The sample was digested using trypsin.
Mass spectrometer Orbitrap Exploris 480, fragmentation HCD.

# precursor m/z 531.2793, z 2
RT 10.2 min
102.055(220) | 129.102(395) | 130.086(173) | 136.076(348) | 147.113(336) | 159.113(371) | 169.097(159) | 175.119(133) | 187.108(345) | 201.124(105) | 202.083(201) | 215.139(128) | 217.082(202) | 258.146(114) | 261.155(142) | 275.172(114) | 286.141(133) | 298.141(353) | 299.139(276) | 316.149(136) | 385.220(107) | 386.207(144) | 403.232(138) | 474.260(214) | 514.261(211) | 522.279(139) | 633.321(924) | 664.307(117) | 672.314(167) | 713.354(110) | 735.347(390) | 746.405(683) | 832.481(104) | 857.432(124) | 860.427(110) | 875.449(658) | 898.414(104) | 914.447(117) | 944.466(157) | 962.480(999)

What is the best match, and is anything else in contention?
VSELTEQQK
Match confidence: 99%
Alternative assignments: none in contention

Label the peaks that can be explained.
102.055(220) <immonium E> | 129.102(395) <y1-H2O> | 130.086(173) <y1-NH3> | 136.076(348) <none> | 147.113(336) <y1> | 159.113(371) <a2> | 169.097(159) <b2-H2O> | 175.119(133) <none> | 187.108(345) <b2> | 201.124(105) <none> | 202.083(201) <none> | 215.139(128) <LT internal> | 217.082(202) <SE internal> | 258.146(114) <y2-NH3> | 261.155(142) <none> | 275.172(114) <y2> | 286.141(133) <none> | 298.141(353) <b3-H2O> | 299.139(276) <none> | 316.149(136) <b3> | 385.220(107) <y3-H2O> | 386.207(144) <y3-NH3> | 403.232(138) <y3> | 474.260(214) <none> | 514.261(211) <y4-H2O> | 522.279(139) <none> | 633.321(924) <y5> | 664.307(117) <none> | 672.314(167) <none> | 713.354(110) <none> | 735.347(390) <none> | 746.405(683) <y6> | 832.481(104) <none> | 857.432(124) <y7-H2O> | 860.427(110) <none> | 875.449(658) <y7> | 898.414(104) <b8-NH3> | 914.447(117) <none> | 944.466(157) <y8-H2O> | 962.480(999) <y8>

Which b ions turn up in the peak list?
b2 and b3.

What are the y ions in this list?
y1, y2, y3, y5, y6, y7 and y8.

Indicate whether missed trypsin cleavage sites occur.
The peptide contains none.

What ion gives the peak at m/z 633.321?
What appears at m/z 633.321 is y5, namely the last 5 residues (TEQQK), charge 1+.